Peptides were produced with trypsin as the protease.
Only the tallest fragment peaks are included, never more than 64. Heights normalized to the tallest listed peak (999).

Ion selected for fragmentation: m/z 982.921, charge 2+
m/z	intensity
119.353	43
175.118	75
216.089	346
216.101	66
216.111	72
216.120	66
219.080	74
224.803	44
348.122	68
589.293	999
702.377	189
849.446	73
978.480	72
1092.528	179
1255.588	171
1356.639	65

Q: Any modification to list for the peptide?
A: Yes. Reportable: oxidation on M1 and oxidation on M5.

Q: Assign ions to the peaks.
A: 589.293: y(5), 702.377: y(6), 1092.528: y(9), 1255.588: y(10), 175.118: y(1), 219.080: b(2), 849.446: y(7), 978.480: y(8), 348.122: b(3), 1356.639: y(11)

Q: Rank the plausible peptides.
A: {"M(+15.99)AENM(+15.99)TYNEFLPTTDR": 0.99}

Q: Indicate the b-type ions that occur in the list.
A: b2 and b3.

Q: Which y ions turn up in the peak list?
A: y1, y5, y6, y7, y8, y9, y10 and y11.